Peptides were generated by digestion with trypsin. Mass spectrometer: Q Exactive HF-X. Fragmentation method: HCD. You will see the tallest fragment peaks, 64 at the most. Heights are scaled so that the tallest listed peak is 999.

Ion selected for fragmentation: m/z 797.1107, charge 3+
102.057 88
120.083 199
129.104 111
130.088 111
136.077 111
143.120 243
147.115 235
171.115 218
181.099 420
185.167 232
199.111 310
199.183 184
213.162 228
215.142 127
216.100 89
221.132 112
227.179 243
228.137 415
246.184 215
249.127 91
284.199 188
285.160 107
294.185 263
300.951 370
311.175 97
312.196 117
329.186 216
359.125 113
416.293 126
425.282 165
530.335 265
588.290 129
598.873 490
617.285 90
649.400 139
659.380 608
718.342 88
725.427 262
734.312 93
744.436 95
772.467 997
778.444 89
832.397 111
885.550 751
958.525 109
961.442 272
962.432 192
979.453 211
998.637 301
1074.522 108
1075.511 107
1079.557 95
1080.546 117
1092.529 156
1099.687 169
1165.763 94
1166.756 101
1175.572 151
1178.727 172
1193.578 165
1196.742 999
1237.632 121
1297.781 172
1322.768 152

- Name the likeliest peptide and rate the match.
  LNTFTDGTEITPTLLIENGIVK
Confidence: 0.99

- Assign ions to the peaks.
  147.115 y1 | 246.184 y2 | 416.293 y4 | 530.335 y5 | 659.380 y6 | 772.467 y7 | 885.550 y8 | 998.637 y9 | 1099.687 y10 | 1196.742 y11 | 598.873 y11(2+) | 1297.781 y12 | 649.400 y12(2+) | 228.137 b2 | 329.186 b3 | 979.453 b9 | 1092.529 b10 | 1193.578 b11 | 129.104 y1-H2O | 130.088 y1-NH3 | 1178.727 y11-H2O | 311.175 b3-H2O | 832.397 b8-H2O | 961.442 b9-H2O | 962.432 b9-NH3 | 1074.522 b10-H2O | 1075.511 b10-NH3 | 1175.572 b11-H2O | 143.120 int GI-CO | 171.115 int GI | 181.099 int TP-H2O | 185.167 int IV-CO | 199.111 int TP | 199.183 int LL-CO | 213.162 int IV | 215.142 int IT | 216.100 int NT | 221.132 int TF-CO | 227.179 int LL | 249.127 int TF | 285.160 int NGI | 294.185 int ITP-H2O | 312.196 int ITP | 425.282 int PTLL | 102.057 imm(E) | 120.083 imm(F)

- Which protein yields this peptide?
  Large ribosomal subunit protein uL15 (rplO, A0AB35G061, Leuconostoc gelidum), residues 80 to 101.

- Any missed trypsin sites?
  None were missed.